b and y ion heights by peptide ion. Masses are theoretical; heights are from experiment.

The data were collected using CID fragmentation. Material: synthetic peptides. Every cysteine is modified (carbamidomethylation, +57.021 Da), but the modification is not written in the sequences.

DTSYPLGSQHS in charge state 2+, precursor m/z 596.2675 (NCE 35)
mz=217.0819 intensity=4 label=b2
mz=243.1088 intensity=1 label=y2
mz=258.1141 intensity=1 label=y5²⁺
mz=304.1139 intensity=2 label=b3
mz=363.1825 intensity=8 label=y7²⁺
mz=371.1674 intensity=1 label=y3
mz=444.7141 intensity=4 label=y8²⁺
mz=458.1994 intensity=4 label=y4
mz=467.1772 intensity=8 label=b4
mz=488.2302 intensity=9 label=y9²⁺
mz=515.2208 intensity=11 label=y5
mz=538.7540 intensity=6 label=y10²⁺
mz=543.7462 intensity=17 label=b10²⁺
mz=564.2300 intensity=4 label=b5
mz=628.3049 intensity=3 label=y6
mz=677.3141 intensity=5 label=b6
mz=725.3577 intensity=100 label=y7
mz=734.3356 intensity=2 label=b7
mz=821.3676 intensity=1 label=b8
mz=888.4210 intensity=8 label=y8
mz=949.4261 intensity=2 label=b9
mz=975.4531 intensity=9 label=y9
mz=1076.5007 intensity=1 label=y10
mz=1086.4851 intensity=1 label=b10

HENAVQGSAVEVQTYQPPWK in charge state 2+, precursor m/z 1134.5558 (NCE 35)
mz=333.1921 intensity=1 label=y2
mz=381.1517 intensity=3 label=b3
mz=430.2449 intensity=3 label=y3
mz=452.1888 intensity=4 label=b4
mz=497.2411 intensity=1 label=b10²⁺
mz=527.2977 intensity=56 label=y4
mz=551.2573 intensity=12 label=b5
mz=638.3220 intensity=6 label=y10²⁺
mz=655.3562 intensity=4 label=y5
mz=675.3259 intensity=1 label=b13²⁺
mz=679.3158 intensity=12 label=b6
mz=687.8563 intensity=2 label=y11²⁺
mz=723.3748 intensity=1 label=y12²⁺
mz=736.3373 intensity=4 label=b7
mz=766.8908 intensity=1 label=y13²⁺
mz=807.3813 intensity=1 label=b15²⁺
mz=818.4196 intensity=7 label=y6
mz=823.3693 intensity=5 label=b8
mz=859.4308 intensity=2 label=y15²⁺
mz=871.4106 intensity=1 label=b16²⁺
mz=894.4064 intensity=11 label=b9
mz=908.9650 intensity=1 label=y16²⁺
mz=919.4672 intensity=15 label=y7
mz=919.9370 intensity=15 label=b17²⁺
mz=944.4836 intensity=1 label=y17²⁺
mz=993.4749 intensity=27 label=b10
mz=1001.5051 intensity=2 label=y18²⁺
mz=1047.5258 intensity=22 label=y8
mz=1061.5031 intensity=4 label=b19²⁺
mz=1066.0264 intensity=1 label=y19²⁺
mz=1122.5175 intensity=13 label=b11
mz=1146.5942 intensity=16 label=y9
mz=1221.5858 intensity=28 label=b12
mz=1275.6368 intensity=36 label=y10
mz=1349.6444 intensity=12 label=b13
mz=1374.7052 intensity=21 label=y11
mz=1445.7423 intensity=17 label=y12
mz=1450.6921 intensity=6 label=b14
mz=1532.7744 intensity=9 label=y13
mz=1589.7958 intensity=35 label=y14
mz=1613.7554 intensity=18 label=b15
mz=1717.8544 intensity=25 label=y15
mz=1741.8140 intensity=100 label=b16
mz=1816.9229 intensity=8 label=y16
mz=1838.8668 intensity=5 label=b17
mz=1887.9600 intensity=9 label=y17
mz=1935.9196 intensity=1 label=b18

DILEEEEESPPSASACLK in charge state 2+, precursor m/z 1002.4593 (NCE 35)
mz=342.2024 intensity=1 label=b3
mz=420.2275 intensity=3 label=y3
mz=471.2449 intensity=1 label=b4
mz=491.2646 intensity=4 label=y4
mz=509.2553 intensity=1 label=y10²⁺
mz=578.2966 intensity=10 label=y5
mz=600.2875 intensity=2 label=b5
mz=638.2979 intensity=1 label=y12²⁺
mz=649.3338 intensity=4 label=y6
mz=729.3301 intensity=4 label=b6
mz=736.3658 intensity=1 label=y7
mz=767.3405 intensity=1 label=y14²⁺
mz=831.8618 intensity=2 label=y15²⁺
mz=833.4186 intensity=5 label=y8
mz=858.3727 intensity=7 label=b7
mz=888.4038 intensity=3 label=y16²⁺
mz=930.4713 intensity=100 label=y9
mz=944.9459 intensity=2 label=y17²⁺
mz=987.4153 intensity=12 label=b8
mz=1017.5034 intensity=25 label=y10
mz=1074.4474 intensity=49 label=b9
mz=1146.5459 intensity=8 label=y11
mz=1171.5001 intensity=2 label=b10
mz=1268.5529 intensity=1 label=b11
mz=1275.5885 intensity=5 label=y12
mz=1355.5848 intensity=2 label=b12
mz=1404.6311 intensity=3 label=y13
mz=1426.6221 intensity=6 label=b13
mz=1513.6541 intensity=2 label=b14
mz=1533.6737 intensity=2 label=y14
mz=1584.6912 intensity=2 label=b15
mz=1662.7163 intensity=1 label=y15
mz=1744.7218 intensity=1 label=b16
mz=1775.8004 intensity=1 label=y16
mz=1857.8059 intensity=2 label=b17

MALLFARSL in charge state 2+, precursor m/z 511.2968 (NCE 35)
mz=203.0849 intensity=37 label=b2
mz=219.1339 intensity=22 label=y2
mz=297.1739 intensity=3 label=y5²⁺
mz=316.1689 intensity=33 label=b3
mz=375.2350 intensity=23 label=y3
mz=402.2335 intensity=9 label=b7²⁺
mz=410.2580 intensity=34 label=y7²⁺
mz=429.2530 intensity=36 label=b4
mz=446.2722 intensity=100 label=y4
mz=576.3214 intensity=13 label=b5
mz=593.3406 intensity=75 label=y5
mz=647.3585 intensity=11 label=b6
mz=706.4246 intensity=34 label=y6
mz=803.4597 intensity=21 label=b7
mz=819.5087 intensity=34 label=y7
mz=890.4917 intensity=54 label=b8
mz=890.5458 intensity=54 label=y8

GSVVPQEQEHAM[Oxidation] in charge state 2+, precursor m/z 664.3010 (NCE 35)
mz=237.0903 intensity=1 label=y2
mz=244.1292 intensity=6 label=b3
mz=343.1976 intensity=16 label=b4
mz=374.1493 intensity=1 label=y3
mz=440.2504 intensity=1 label=b5
mz=444.6794 intensity=1 label=y7²⁺
mz=493.2058 intensity=69 label=y8²⁺
mz=503.1919 intensity=2 label=y4
mz=542.7401 intensity=18 label=y9²⁺
mz=546.2595 intensity=1 label=b10²⁺
mz=568.3090 intensity=1 label=b6
mz=581.7780 intensity=1 label=b11²⁺
mz=592.2742 intensity=2 label=y10²⁺
mz=631.2504 intensity=3 label=y5
mz=635.7902 intensity=1 label=y11²⁺
mz=697.3515 intensity=1 label=b7
mz=760.2930 intensity=2 label=y6
mz=825.4101 intensity=1 label=b8
mz=888.3516 intensity=1 label=y7
mz=954.4527 intensity=1 label=b9
mz=985.4044 intensity=100 label=y8
mz=1084.4728 intensity=3 label=y9
mz=1091.5116 intensity=1 label=b10
mz=1162.5487 intensity=1 label=b11

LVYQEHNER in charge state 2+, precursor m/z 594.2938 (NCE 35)
mz=175.1190 intensity=1 label=y1
mz=213.1598 intensity=3 label=b2
mz=278.1353 intensity=1 label=y4²⁺
mz=304.1616 intensity=3 label=y2
mz=342.6566 intensity=1 label=y5²⁺
mz=376.2231 intensity=2 label=b3
mz=406.6859 intensity=2 label=y6²⁺
mz=418.2045 intensity=9 label=y3
mz=488.2176 intensity=100 label=y7²⁺
mz=504.2816 intensity=2 label=b4
mz=507.2380 intensity=1 label=b8²⁺
mz=537.7518 intensity=12 label=y8²⁺
mz=555.2634 intensity=22 label=y4
mz=633.3243 intensity=3 label=b5
mz=684.3060 intensity=23 label=y5
mz=770.3832 intensity=5 label=b6
mz=812.3646 intensity=16 label=y6
mz=884.4261 intensity=3 label=b7
mz=975.4279 intensity=25 label=y7
mz=1013.4687 intensity=4 label=b8
mz=1074.4963 intensity=1 label=y8

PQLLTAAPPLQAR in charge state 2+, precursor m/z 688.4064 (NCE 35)
mz=226.1186 intensity=10 label=b2
mz=246.1561 intensity=1 label=y2
mz=339.2027 intensity=16 label=b3
mz=341.2057 intensity=1 label=y6²⁺
mz=374.2146 intensity=1 label=y3
mz=412.2429 intensity=1 label=y8²⁺
mz=452.2867 intensity=15 label=b4
mz=487.2987 intensity=1 label=y4
mz=519.3087 intensity=1 label=y10²⁺
mz=553.3344 intensity=8 label=b5
mz=584.3515 intensity=3 label=y5
mz=624.3715 intensity=16 label=b6
mz=639.8801 intensity=1 label=y12²⁺
mz=681.4042 intensity=100 label=y6
mz=695.4086 intensity=11 label=b7
mz=752.4413 intensity=39 label=y7
mz=792.4614 intensity=1 label=b8
mz=823.4785 intensity=27 label=y8
mz=889.5142 intensity=1 label=b9
mz=924.5261 intensity=40 label=y9
mz=1002.5983 intensity=1 label=b10
mz=1037.6102 intensity=15 label=y10
mz=1130.6569 intensity=1 label=b11
mz=1150.6942 intensity=14 label=y11
mz=1201.6940 intensity=1 label=b12
mz=1278.7528 intensity=1 label=y12

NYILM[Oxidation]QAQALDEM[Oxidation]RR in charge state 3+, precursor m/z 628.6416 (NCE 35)
mz=239.6314 intensity=1 label=y3²⁺
mz=278.1135 intensity=7 label=b2
mz=304.1527 intensity=1 label=y4²⁺
mz=331.2201 intensity=1 label=y2
mz=361.6661 intensity=1 label=y5²⁺
mz=391.1976 intensity=13 label=b3
mz=418.2082 intensity=1 label=y6²⁺
mz=478.2555 intensity=1 label=y3
mz=504.2816 intensity=2 label=b4
mz=517.7560 intensity=1 label=y8²⁺
mz=553.2746 intensity=3 label=y9²⁺
mz=607.2980 intensity=10 label=y4
mz=617.3038 intensity=13 label=y10²⁺
mz=651.3171 intensity=1 label=b5
mz=690.8215 intensity=22 label=y11²⁺
mz=722.3250 intensity=1 label=y5
mz=747.3636 intensity=78 label=y12²⁺
mz=779.3756 intensity=1 label=b6
mz=803.9056 intensity=100 label=y13²⁺
mz=835.4091 intensity=1 label=y6
mz=850.4128 intensity=1 label=b7
mz=855.4029 intensity=1 label=b14²⁺
mz=885.4373 intensity=3 label=y14²⁺
mz=978.4713 intensity=1 label=b8
mz=1034.5048 intensity=1 label=y8
mz=1049.5084 intensity=1 label=b9
mz=1105.5419 intensity=1 label=y9
mz=1162.5925 intensity=1 label=b10
mz=1277.6195 intensity=1 label=b11
mz=1406.6620 intensity=1 label=b12

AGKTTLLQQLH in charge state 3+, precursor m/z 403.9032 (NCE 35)
mz=129.0659 intensity=6 label=b2
mz=129.0840 intensity=6 label=b3²⁺
mz=156.0768 intensity=4 label=y1
mz=199.1133 intensity=1 label=y3²⁺
mz=230.1317 intensity=1 label=b5²⁺
mz=257.1608 intensity=9 label=b3
mz=263.1426 intensity=25 label=y4²⁺
mz=269.1608 intensity=9 label=y2
mz=286.6738 intensity=15 label=b6²⁺
mz=319.6847 intensity=58 label=y5²⁺
mz=343.2158 intensity=83 label=b7²⁺
mz=358.2085 intensity=1 label=b4
mz=376.2267 intensity=5 label=y6²⁺
mz=397.2194 intensity=18 label=y3
mz=407.2451 intensity=1 label=b8²⁺
mz=426.7505 intensity=1 label=y7²⁺
mz=459.2562 intensity=6 label=b5
mz=471.2744 intensity=7 label=b9²⁺
mz=477.2744 intensity=1 label=y8²⁺
mz=525.2780 intensity=100 label=y4
mz=541.3218 intensity=5 label=y9²⁺
mz=569.8326 intensity=10 label=y10²⁺
mz=572.3402 intensity=83 label=b6
mz=638.3621 intensity=19 label=y5
mz=685.4243 intensity=16 label=b7
mz=751.4461 intensity=1 label=y6
mz=813.4828 intensity=1 label=b8
mz=941.5414 intensity=1 label=b9
mz=953.5414 intensity=1 label=y8

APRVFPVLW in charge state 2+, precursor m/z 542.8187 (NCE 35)
mz=169.0972 intensity=1 label=b2
mz=205.0972 intensity=38 label=y1
mz=286.1712 intensity=1 label=b5²⁺
mz=318.1812 intensity=43 label=y2
mz=325.1983 intensity=1 label=b3
mz=334.6976 intensity=1 label=b6²⁺
mz=384.2318 intensity=3 label=b7²⁺
mz=417.2496 intensity=1 label=y3
mz=424.2667 intensity=1 label=b4
mz=440.7738 intensity=61 label=b8²⁺
mz=507.3002 intensity=1 label=y8²⁺
mz=514.3024 intensity=15 label=y4
mz=571.3351 intensity=17 label=b5
mz=661.3708 intensity=1 label=y5
mz=668.3879 intensity=1 label=b6
mz=760.4392 intensity=1 label=y6
mz=767.4563 intensity=67 label=b7
mz=880.5403 intensity=100 label=b8
mz=916.5403 intensity=1 label=y7
mz=1013.5931 intensity=1 label=y8

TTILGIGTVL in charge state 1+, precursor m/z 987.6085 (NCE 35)
mz=316.1867 intensity=1 label=b3
mz=332.2180 intensity=1 label=y3
mz=389.2395 intensity=1 label=y4
mz=429.2708 intensity=1 label=b4
mz=486.2922 intensity=3 label=b5
mz=502.3235 intensity=4 label=y5
mz=559.3450 intensity=11 label=y6
mz=599.3763 intensity=13 label=b6
mz=656.3978 intensity=6 label=b7
mz=672.4291 intensity=10 label=y7
mz=757.4454 intensity=16 label=b8
mz=785.5131 intensity=7 label=y8
mz=856.5139 intensity=100 label=b9
mz=886.5608 intensity=1 label=y9

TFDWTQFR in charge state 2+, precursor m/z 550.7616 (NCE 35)
mz=175.1190 intensity=2 label=y1
mz=249.1234 intensity=25 label=b2
mz=276.1505 intensity=1 label=y4²⁺
mz=322.1874 intensity=10 label=y2
mz=364.1503 intensity=17 label=b3
mz=369.1901 intensity=1 label=y5²⁺
mz=426.7036 intensity=1 label=y6²⁺
mz=450.2459 intensity=10 label=y3
mz=500.2378 intensity=4 label=y7²⁺
mz=651.2773 intensity=4 label=b5
mz=737.3729 intensity=23 label=y5
mz=779.3359 intensity=4 label=b6
mz=852.3999 intensity=100 label=y6
mz=926.4043 intensity=2 label=b7
mz=999.4683 intensity=1 label=y7